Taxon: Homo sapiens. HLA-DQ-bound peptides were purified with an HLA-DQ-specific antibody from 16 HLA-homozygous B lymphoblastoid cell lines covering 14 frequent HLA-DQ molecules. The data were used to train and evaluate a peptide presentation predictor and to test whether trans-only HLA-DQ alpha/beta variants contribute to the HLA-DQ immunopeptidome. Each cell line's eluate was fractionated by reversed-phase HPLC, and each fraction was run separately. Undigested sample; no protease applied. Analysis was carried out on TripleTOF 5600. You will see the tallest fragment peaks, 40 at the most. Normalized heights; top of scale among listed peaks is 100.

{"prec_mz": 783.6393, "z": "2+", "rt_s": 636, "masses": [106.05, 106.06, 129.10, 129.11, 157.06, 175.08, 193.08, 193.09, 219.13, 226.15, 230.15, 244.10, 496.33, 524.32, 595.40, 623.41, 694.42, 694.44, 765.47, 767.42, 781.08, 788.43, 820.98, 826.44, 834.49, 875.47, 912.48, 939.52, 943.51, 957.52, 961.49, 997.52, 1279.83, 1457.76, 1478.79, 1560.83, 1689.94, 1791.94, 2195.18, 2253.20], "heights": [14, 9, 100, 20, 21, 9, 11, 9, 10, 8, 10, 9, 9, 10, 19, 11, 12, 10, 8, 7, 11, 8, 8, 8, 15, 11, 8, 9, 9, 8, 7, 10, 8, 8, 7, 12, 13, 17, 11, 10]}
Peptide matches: unidentified
Precursor neutral mass: 1565.264 Da